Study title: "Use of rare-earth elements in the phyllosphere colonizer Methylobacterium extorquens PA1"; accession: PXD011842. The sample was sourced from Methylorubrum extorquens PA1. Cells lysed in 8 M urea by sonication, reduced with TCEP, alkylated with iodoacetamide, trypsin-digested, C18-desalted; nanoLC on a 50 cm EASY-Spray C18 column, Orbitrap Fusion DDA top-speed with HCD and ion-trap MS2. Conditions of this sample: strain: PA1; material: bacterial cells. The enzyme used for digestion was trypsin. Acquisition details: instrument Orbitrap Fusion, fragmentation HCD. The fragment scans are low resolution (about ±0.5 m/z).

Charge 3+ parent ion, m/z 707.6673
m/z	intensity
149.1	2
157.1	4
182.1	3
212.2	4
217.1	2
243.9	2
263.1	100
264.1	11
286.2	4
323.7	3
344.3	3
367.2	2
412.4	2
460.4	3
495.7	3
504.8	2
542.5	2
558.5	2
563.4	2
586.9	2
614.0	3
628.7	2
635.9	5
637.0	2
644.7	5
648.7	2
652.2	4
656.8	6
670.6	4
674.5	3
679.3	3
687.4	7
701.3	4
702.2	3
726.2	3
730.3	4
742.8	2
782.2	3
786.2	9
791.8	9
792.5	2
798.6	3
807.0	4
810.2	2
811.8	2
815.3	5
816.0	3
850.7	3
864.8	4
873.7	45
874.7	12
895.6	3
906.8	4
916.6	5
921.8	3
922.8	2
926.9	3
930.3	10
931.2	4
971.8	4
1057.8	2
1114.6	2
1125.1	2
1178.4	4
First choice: RPSSGGGAKPNYDLDDDIPF
Posterior probability: 99%
Mods: none
Monoisotopic mass: 2119.9811 Da
Precursor mass error: -0.5 ppm
Matched intensity: 44%
Cleavages seen: 6 of 19
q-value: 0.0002
Protein match: Single-stranded DNA-binding protein (ssb, A0A2N9AS97)
Residues: 169-188
Organism: Methylorubrum extorquens
Fragment annotation: 263.1 = y2, 798.6 = b9, 895.6 = b10, 586.9 = b12(2+), 816.0 = b16(2+), 873.7 = b17(2+), 930.3 = b18(2+)